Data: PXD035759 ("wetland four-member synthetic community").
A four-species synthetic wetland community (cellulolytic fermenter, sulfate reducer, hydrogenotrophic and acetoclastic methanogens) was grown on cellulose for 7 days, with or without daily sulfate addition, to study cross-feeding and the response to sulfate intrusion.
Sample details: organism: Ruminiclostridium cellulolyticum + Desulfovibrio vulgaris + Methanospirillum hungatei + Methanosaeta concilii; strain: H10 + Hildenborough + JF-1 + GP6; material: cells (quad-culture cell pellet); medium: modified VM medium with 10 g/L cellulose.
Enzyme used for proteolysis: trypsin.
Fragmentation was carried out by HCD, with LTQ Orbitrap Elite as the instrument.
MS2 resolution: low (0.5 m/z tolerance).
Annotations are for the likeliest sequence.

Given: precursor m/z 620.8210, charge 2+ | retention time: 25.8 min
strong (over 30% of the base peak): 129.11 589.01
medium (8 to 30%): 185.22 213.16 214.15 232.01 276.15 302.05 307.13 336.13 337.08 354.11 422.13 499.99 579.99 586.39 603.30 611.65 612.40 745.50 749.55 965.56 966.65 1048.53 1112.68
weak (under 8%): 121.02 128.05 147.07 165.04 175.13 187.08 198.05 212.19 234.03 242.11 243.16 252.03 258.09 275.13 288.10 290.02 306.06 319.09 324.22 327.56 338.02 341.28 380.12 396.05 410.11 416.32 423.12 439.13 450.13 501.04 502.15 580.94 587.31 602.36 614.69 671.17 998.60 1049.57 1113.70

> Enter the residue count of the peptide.
The peptide is 10 residues long.

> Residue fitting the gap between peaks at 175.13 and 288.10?
The residue matching the gap of 112.97 is leucine or isoleucine (L/I), residue mass 113.08.

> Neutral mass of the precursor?
Result 1239.627 Da; calc: (m/z − 1.00728) × 2.

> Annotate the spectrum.
  175.13 y1+ +R
  288.10 y2+ +L
  416.32 y3+ +Q
  586.39 y5+ +GI
  749.55 y6+ +Y
  965.56 y8+ +SE
  1112.68 y9+ +M[Oxidation]
  276.15 b2+ +KM[Oxidation]
  258.09 b2-H2O+
  1048.53 b9-H2O+
  611.65 p-H2O++
  966.65 y8+ iso1
  1113.70 y9+ iso1

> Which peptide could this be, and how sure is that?
  KM[Oxidation]SEYGIQLR [99%]

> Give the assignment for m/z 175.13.
That peak, m/z 175.13, is y1+: the last residue (R), charge 1+.